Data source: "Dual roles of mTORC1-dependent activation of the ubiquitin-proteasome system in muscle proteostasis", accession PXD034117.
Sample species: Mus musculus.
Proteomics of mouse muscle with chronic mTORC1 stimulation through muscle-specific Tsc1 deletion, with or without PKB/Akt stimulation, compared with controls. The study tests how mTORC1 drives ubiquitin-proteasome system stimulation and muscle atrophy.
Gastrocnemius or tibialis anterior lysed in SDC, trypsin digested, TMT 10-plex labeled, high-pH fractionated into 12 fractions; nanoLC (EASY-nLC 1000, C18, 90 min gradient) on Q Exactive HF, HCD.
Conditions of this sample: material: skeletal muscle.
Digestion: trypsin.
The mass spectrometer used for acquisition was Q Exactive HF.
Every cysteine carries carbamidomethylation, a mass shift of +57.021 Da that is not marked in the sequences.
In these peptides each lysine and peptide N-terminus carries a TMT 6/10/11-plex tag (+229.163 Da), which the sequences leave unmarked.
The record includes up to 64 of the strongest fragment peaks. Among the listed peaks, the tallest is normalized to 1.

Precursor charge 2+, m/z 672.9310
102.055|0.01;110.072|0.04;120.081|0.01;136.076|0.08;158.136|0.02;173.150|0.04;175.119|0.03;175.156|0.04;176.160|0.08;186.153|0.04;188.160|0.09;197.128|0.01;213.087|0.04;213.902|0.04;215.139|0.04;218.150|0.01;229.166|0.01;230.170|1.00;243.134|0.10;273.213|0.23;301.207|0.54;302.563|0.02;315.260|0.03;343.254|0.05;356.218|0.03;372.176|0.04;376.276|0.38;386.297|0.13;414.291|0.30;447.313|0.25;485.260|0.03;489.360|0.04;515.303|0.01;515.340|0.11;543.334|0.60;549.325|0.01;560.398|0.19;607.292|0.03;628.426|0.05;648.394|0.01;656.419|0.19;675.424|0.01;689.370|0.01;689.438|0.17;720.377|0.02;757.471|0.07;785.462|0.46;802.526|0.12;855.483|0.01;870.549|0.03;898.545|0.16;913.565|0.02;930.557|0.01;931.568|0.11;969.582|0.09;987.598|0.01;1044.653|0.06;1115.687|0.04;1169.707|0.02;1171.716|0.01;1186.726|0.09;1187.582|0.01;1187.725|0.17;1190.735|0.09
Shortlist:
  AIEIELAK: 99%
Modifications: only the fixed ones
Formula: C56[13C]8H111N11[15N]2O17
Precursor error: +3.3 ppm
Explained intensity: 81%
Cleavages seen: 7 of 7
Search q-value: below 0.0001
Source protein: Dystonin (Dst, Q91ZU6)
Protein positions: 6234-6241
Species: Mus musculus
Precursor neutral mass: 1343.847 Da
Fragment annotation: y1 376.276, y2 447.313, y3 560.398, y4 689.438, y5 802.526, y6 931.568, y7 1044.653, b1 301.207, b2 414.291, b3 543.334, b4 656.419, b5 785.462, b6 898.545, b7 969.582, a1 273.213, a2 386.297, a3 515.340, a4 628.426, a5 757.471, a6 870.549, internal-IE-CO 215.139, internal-IE 243.134, internal-IEI 356.218, internal-EIE 372.176, internal-IEIE 485.260, imm. E 102.055, tag ion 230.170